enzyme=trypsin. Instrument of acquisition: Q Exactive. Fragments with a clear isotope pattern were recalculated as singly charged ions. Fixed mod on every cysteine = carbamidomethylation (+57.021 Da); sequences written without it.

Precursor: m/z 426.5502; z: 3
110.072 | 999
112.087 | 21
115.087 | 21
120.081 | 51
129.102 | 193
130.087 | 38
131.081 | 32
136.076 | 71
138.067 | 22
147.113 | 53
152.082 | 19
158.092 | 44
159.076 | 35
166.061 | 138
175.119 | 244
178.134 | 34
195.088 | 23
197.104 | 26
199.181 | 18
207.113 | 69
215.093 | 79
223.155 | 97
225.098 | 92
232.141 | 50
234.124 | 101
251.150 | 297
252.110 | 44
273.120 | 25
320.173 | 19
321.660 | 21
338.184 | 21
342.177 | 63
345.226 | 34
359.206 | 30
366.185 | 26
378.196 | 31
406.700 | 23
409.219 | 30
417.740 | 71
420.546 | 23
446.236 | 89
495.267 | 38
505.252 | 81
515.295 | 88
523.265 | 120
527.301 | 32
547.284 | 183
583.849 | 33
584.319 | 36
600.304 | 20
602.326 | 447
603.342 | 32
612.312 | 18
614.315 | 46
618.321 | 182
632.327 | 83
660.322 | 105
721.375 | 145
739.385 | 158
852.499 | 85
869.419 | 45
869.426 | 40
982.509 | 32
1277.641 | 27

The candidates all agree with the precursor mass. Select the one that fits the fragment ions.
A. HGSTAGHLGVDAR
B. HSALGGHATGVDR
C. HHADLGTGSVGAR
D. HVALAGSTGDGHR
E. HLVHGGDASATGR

Best fit: B
Totals of matched b and y ions: 2 for A, 13 for B, 2 for C, 1 for D and 3 for E.

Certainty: very strong, 99%
Peak identities:
| m/z | ion |
|---|---|
| 110.072 | immonium H |
| 112.087 | immonium R-NH3 |
| 131.081 | int SA-CO |
| 158.092 | y1-NH3 |
| 159.076 | int SA |
| 175.119 | y1 |
| 195.088 | int GH |
| 197.104 | a2 |
| 225.098 | b2 |
| 252.110 | int GGH |
| 273.120 | y2-NH3 |
| 321.660 | b7-H2O^2 |
| 366.185 | b8^2 |
| 378.196 | y7^2 |
| 406.700 | y8^2 |
| 409.219 | b4 |
| 420.546 | p-H2O^3 |
| 446.236 | y4 |
| 495.267 | a6 |
| 505.252 | b6-H2O |
| 523.265 | b6 |
| 547.284 | y5 |
| 618.321 | y6 |
| 632.327 | a7 |
| 660.322 | b7 |
| 869.419 | y9 |
| 982.509 | y10 |
| 1277.641 | p |